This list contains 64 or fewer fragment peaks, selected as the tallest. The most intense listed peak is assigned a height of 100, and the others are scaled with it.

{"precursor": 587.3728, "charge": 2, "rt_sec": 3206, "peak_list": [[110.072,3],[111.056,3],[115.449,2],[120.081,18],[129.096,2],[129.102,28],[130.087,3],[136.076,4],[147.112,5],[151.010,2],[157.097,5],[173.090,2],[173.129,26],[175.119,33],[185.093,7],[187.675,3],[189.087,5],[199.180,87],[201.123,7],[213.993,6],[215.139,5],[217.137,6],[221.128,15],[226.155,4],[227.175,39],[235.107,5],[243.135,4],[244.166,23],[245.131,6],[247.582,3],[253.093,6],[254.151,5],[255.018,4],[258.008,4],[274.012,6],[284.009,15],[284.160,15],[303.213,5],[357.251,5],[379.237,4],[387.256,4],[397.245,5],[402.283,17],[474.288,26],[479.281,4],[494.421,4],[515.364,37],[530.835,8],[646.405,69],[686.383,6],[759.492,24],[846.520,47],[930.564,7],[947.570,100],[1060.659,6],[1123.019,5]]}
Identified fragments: 175.119 (y1+ +R), 303.213 (y2+ +K), 402.283 (y3+ +V), 515.364 (y4+ +L), 646.405 (y5+ +M), 759.492 (y6+ +L), 846.520 (y7+ +S), 947.570 (y8+ +T), 474.288 (y8++), 1060.659 (y9+ +L), 530.835 (y9++), 227.175 (b2+ +LL), 397.245 (b4-H2O+), 199.180 (a2+), 173.129 (int SL-CO), 189.087 (int TS), 201.123 (int SL), 215.139 (int LT), 217.137 (int LM-CO), 245.131 (int LM)
Best match: LLTSLMLVKR
Confidence: 99%
Lower-ranked matches: none in contention
Molecular formula: C53H100N14O13S | Bonds covered: 9 of 9 | Protein match: Radial spoke head protein 9 homolog (RSPH9, Q9H1X1) | Species: Homo sapiens | Measured neutral mass: 1172.731 Da | Residues the ladder does not order: none

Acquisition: Taxon: Homo sapiens. Which fragmentation method? HCD.